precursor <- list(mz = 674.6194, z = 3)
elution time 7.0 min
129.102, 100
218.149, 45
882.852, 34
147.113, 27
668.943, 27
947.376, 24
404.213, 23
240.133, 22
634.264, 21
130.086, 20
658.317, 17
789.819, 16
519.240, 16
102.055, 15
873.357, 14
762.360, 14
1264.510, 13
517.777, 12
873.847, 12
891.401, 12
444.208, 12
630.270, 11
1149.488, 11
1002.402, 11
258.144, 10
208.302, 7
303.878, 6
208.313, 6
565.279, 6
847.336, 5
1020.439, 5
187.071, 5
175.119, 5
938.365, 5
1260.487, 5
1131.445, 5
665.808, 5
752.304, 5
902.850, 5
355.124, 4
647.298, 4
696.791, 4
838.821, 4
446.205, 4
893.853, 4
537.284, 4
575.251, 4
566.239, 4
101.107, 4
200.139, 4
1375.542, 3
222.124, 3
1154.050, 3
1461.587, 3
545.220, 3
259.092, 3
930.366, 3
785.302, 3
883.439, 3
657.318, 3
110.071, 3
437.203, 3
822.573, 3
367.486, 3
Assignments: y1 +K (147.113), y2 +A (218.149), y4 +GE (404.213), y5 +D (519.240), y6 +D (634.264), y7 +K (762.360), y8 +E (891.401), y8++ (446.205), y9 +E (1020.439), y10 +E (1149.488), y10++ (575.251), y11 +D (1264.510), y12++ +Q (696.791), y14++ +GE (789.819), y15++ +D (847.336), y16++ +A (882.852), y17++ +E (947.376), b2 +KE (258.144), b4 +AD (444.208), b6 +GE (630.270), b8 +QD (873.357), b9 +E (1002.402), b10 +E (1131.445), b11 +E (1260.487), b13++ +KD (752.304), b16++ +DGE (902.850), b17++ +A (938.365), y1-H2O (129.102), y1-NH3 (130.086), y2-H2O (200.139), y8-H2O++ (437.203), y10-H2O++ (566.239), y12-NH3 (1375.542), y15-NH3++ (838.821), y16-H2O++ (873.847), b2-H2O (240.133), b16-H2O++ (893.853), a1 (101.107), parent-NH3+++ (668.943), internal AD (187.071), internal EE (259.092), imm(E) (102.055)
ID: KEADGEQDEEEKDDGEAK [firm]
Monoisotopic mass: 2020.8345 Da | Precursor mass error: +0.9 ppm | Matched intensity: 84% | Backbone bonds with an ion: 15 of 17 | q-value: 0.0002 | Source protein: Cell division cycle and apoptosis regulator protein 1 (CCAR1, Q8IX12) | Observed mass: 2020.836 Da | Residues whose order the peaks leave open: G5-E6, G15-E16

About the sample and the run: Species: Homo sapiens. Recorded for this sample: material: right atrium biopsy; clinical group: mitral valve regurgitation; fraction: 1. Proteolysis was carried out with trypsin. Spectra were acquired by HCD fragmentation; the instrument was Q Exactive.